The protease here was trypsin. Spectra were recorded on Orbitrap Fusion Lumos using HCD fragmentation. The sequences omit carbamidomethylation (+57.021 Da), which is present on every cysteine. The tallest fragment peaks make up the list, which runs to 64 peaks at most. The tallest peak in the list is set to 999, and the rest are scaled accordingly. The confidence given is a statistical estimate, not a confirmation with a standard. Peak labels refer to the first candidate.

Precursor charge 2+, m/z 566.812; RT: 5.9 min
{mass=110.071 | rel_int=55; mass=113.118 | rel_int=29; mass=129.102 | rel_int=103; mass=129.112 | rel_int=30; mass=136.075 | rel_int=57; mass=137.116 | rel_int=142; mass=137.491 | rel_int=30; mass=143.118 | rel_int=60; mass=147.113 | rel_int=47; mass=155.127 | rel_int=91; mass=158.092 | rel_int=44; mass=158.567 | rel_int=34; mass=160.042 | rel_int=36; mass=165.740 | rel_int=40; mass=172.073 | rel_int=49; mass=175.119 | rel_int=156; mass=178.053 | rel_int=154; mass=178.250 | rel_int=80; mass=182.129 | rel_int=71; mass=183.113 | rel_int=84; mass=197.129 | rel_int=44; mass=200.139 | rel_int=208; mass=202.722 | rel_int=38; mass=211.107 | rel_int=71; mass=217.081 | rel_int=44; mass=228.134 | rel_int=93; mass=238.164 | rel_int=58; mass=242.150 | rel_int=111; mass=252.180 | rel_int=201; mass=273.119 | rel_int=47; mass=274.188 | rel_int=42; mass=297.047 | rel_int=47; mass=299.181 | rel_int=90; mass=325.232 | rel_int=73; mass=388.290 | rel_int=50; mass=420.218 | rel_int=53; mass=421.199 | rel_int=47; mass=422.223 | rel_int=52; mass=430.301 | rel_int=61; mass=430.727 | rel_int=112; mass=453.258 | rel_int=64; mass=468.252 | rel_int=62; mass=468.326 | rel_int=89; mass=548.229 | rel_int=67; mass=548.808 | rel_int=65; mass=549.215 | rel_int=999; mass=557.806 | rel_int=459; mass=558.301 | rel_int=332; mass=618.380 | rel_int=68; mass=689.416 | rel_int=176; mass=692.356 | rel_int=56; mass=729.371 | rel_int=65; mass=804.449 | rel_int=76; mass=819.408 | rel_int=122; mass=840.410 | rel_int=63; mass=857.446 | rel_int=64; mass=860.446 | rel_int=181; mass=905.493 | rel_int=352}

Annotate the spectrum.
y1+ +K[Label:13C(6)15N(2)] 155.127 | y2+ +P 252.180 | y3+ +K[Label:13C(6)15N(2)] 388.290 | y5+ +ET 618.380 | y6+ +A 689.416 | y7+ +D 804.449 | y8+ +T 905.493 | y8++ 453.258 | b2+ +QV 228.134 | y1-H2O+ 137.116 | b2-NH3+ 211.107 | a2+ 200.139 | p-H2O++ 557.806 | p-NH3++ 558.301

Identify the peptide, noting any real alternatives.
QVTDAETK[Label:13C(6)15N(2)]PK[Label:13C(6)15N(2)] [high, 99%]

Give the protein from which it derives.
Mitotic checkpoint protein BUB3 (BUB3, O43684), residues 315 to 324.